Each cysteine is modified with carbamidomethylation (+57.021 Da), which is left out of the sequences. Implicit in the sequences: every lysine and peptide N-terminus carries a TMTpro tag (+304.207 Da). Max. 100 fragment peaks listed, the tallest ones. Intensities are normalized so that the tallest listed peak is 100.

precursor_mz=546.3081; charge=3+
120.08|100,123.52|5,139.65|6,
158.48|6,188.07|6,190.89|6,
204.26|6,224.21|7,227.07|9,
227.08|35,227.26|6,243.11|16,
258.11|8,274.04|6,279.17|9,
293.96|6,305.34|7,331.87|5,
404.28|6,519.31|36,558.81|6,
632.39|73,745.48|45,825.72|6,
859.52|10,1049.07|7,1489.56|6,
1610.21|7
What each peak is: 279.17 y(2) +FL; 404.28 b(1) +V; 519.31 b(2) +D; 632.39 b(3) +L; 745.48 b(4) +L; 859.52 b(5) +N; 243.11 NQ internal; 258.11 QE internal; 120.08 imm F
Shortlist:
#1 VDLLNQEIEFL | 99%
PTMs: only the fixed ones | Chemical formula: C69[13C]7H122N14[15N]2O23 | Calculated monoisotopic mass: 1635.9044 Da | Matched intensity: 68% | Cleavages seen: 6 of 10 | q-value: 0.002 | Protein's organism: Homo sapiens | Residues whose order the peaks leave open: Q6-E9, F10-L11

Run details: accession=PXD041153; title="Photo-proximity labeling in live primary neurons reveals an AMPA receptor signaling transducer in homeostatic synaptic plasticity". Source species: Rattus norvegicus. The sample: material: primary neurons. The proteins were cleaved with trypsin. Source instrument: Orbitrap Exploris 480. Multiply charged fragments may be listed at their singly charged m/z, since the data were charge-deconvoluted.